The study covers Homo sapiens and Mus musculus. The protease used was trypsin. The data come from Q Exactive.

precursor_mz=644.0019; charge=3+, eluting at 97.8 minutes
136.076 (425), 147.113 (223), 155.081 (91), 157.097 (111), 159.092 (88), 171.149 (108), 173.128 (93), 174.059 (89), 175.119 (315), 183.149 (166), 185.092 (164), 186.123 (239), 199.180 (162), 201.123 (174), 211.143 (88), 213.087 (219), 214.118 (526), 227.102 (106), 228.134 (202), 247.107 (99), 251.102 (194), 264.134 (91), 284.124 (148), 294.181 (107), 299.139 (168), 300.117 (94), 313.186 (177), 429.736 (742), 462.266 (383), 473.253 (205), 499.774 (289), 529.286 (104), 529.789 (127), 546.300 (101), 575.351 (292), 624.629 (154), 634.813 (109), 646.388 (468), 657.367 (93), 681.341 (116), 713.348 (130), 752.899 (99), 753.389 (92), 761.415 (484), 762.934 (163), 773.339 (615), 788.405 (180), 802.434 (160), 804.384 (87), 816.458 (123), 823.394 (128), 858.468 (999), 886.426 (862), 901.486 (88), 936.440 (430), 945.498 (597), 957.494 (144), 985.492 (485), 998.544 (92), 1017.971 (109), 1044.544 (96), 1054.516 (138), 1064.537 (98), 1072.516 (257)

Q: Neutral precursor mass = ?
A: The calculation (m/z − 1.00728) × 3 returns 1928.984 Da.

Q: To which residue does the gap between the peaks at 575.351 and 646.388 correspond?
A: Gap: 71.037 | Match: alanine (A) | Residue mass: 71.037

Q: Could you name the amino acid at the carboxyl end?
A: R (arginine).

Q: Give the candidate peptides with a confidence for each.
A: GSLREDDLVSPDALSTVR - 99%

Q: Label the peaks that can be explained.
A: internal SP-28 = 157.097; internal SL-28 = 173.128; y1 = 175.119; internal SP = 185.092; internal SL = 201.123; internal PD = 213.087; internal PDA = 284.124; internal SPD = 300.117; y8(2+) = 429.736; y4 = 462.266; y9(2+) = 473.253; y5 = 575.351; y6 = 646.388; y7 = 761.415; b7 = 773.339; y8 = 858.468; b8 = 886.426; y9 = 945.498; a9 = 957.494; b9 = 985.492; b10-18 = 1054.516; b10 = 1072.516

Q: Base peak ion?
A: The peak at m/z 858.468 is the ion y8, which here means the last 8 residues (PDALSTVR), charge 1+.

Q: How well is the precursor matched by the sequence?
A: By calculation the m/z is 644.0007, which means an error of +1.8 ppm.

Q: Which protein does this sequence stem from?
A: Paladin (PALD1, Q9ULE6, Homo sapiens), residues 482 to 499.